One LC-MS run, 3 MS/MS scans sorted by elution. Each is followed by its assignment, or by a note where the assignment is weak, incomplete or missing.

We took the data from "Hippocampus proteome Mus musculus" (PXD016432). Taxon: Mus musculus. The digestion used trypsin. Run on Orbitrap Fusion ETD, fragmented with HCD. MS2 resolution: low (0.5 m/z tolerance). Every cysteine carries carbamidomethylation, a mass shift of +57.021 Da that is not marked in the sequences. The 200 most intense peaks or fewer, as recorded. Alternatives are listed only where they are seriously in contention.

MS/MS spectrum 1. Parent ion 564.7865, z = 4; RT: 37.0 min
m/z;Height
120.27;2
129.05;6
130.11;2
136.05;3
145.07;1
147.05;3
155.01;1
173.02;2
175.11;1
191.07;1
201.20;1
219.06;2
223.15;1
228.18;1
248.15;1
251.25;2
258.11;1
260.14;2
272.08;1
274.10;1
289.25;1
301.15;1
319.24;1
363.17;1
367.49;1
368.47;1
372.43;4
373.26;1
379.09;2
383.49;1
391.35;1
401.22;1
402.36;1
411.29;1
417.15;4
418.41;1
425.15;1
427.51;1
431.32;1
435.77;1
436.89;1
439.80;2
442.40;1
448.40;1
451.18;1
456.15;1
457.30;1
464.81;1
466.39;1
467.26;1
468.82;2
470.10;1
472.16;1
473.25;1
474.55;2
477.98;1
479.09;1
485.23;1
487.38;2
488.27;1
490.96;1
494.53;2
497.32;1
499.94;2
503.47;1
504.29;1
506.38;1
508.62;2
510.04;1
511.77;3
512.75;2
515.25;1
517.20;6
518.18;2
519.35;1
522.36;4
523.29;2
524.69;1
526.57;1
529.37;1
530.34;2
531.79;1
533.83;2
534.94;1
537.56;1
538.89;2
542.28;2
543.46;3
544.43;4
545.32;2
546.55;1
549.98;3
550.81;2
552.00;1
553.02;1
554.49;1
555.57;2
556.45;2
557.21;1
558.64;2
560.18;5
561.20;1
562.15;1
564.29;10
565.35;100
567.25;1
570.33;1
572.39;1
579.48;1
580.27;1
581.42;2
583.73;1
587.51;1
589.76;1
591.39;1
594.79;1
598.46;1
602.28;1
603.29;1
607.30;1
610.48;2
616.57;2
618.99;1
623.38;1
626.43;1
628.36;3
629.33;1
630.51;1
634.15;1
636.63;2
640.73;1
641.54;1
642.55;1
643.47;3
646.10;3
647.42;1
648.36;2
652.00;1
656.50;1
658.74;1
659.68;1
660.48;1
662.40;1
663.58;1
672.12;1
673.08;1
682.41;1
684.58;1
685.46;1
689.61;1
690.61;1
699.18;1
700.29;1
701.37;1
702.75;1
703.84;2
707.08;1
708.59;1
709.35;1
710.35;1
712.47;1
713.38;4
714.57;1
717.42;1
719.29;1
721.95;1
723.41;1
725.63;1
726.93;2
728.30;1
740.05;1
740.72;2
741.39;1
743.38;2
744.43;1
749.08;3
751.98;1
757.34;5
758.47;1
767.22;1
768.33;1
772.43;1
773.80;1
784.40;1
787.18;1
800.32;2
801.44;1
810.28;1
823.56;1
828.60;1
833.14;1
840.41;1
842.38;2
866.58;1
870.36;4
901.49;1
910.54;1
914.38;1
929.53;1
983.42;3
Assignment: none found
Observed mass: 2255.117 Da

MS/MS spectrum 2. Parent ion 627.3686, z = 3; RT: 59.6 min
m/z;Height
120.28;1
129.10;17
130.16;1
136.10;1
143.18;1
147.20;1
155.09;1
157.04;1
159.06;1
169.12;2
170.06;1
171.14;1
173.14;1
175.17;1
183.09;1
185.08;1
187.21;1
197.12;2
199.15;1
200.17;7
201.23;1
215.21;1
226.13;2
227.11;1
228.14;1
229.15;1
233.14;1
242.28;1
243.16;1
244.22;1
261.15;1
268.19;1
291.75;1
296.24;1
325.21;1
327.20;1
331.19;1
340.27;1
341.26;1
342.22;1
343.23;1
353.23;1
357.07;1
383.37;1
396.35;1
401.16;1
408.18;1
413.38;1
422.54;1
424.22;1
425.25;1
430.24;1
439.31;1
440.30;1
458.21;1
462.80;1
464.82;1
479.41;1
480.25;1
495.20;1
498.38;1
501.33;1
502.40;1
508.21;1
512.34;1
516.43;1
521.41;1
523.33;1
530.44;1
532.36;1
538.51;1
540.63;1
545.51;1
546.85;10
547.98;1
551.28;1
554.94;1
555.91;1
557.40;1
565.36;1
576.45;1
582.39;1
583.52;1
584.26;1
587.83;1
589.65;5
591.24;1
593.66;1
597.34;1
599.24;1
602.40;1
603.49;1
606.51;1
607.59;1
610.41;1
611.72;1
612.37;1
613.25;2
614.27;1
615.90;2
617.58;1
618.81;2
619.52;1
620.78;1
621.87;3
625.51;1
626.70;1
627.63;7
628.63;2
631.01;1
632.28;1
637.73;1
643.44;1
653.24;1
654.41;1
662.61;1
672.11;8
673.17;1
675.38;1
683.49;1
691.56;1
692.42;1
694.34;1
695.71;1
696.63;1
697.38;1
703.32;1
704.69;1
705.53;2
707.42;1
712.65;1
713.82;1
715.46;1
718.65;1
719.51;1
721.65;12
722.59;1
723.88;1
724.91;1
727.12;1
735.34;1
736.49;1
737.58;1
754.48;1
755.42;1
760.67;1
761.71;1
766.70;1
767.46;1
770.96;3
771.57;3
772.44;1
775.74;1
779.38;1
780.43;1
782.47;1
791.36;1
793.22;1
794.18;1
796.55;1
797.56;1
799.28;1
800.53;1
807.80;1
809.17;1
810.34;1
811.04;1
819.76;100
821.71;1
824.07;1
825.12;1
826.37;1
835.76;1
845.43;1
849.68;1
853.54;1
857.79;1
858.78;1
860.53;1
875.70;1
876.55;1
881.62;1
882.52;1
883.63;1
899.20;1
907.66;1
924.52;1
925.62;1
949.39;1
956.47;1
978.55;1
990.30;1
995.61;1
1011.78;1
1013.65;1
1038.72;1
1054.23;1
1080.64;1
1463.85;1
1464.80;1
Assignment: [+43.0058]-AKPVVSFIAGITAPPGRR
Probability correct: 35%
Observed mass: 1879.084 Da
Matched peaks: 226.13 b2-17, 546.85 y16^3, 589.65 y17^3, 672.11 y13^2, 721.65 y14^2, 770.96 y15^2, 819.76 y16^2

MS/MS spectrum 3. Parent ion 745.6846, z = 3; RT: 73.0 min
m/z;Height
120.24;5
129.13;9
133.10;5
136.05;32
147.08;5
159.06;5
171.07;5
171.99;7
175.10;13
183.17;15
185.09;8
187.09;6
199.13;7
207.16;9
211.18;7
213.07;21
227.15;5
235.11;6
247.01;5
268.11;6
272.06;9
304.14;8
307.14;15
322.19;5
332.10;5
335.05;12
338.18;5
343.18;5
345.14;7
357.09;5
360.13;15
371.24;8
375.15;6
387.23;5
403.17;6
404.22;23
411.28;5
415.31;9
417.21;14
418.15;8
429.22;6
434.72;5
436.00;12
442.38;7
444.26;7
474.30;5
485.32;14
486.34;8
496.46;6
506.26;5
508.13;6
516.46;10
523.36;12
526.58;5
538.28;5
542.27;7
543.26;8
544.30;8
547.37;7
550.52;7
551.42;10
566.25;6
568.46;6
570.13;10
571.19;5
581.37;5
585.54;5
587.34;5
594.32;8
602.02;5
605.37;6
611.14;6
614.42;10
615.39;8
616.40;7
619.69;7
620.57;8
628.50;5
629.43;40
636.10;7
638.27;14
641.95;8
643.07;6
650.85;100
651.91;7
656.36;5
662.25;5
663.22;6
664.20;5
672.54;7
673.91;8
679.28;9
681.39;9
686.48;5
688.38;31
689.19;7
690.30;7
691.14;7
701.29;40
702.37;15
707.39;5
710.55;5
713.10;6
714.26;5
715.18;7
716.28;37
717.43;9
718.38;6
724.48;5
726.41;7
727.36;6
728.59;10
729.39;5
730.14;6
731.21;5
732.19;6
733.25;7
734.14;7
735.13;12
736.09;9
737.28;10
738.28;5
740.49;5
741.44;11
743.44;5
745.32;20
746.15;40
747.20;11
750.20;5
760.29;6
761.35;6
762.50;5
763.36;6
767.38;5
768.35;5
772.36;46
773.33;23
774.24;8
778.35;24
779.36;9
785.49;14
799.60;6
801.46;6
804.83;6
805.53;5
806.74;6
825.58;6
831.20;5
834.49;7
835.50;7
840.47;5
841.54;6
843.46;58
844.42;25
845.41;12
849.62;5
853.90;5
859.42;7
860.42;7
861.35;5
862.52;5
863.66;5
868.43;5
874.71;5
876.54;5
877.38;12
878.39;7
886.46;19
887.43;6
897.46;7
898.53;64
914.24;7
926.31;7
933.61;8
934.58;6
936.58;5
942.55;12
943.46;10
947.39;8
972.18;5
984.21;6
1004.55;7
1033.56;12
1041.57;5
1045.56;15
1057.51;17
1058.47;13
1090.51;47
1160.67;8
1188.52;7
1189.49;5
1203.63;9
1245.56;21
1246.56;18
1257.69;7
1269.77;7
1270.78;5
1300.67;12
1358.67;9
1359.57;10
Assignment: [+43.0058]-AGYTDQVVIGMDVAASEFYR
Probability correct: 80%
Observed mass: 2234.032 Da
Matched peaks: 136.05 imm Y, 171.99 b2, 175.10 y1, 307.14 a3, 335.05 b3, 338.18 y2, 485.32 y3, 614.42 y4 or y11-18^2, 638.27 b12-18^2, 679.28 b6, 701.29 y5, 702.37 y5 isotope, 772.36 y6, 773.33 y6 isotope, 778.35 b7, 779.36 b7 isotope, 843.46 y7, 844.42 y7 isotope, 859.42 b8-18, 877.38 b8, 878.39 b8 isotope, 942.55 y8, 1057.51 y9, 1058.47 y9 isotope, 1188.52 y10, 1189.49 y10 isotope, 1245.56 y11, 1246.56 y11 isotope, 1358.67 y12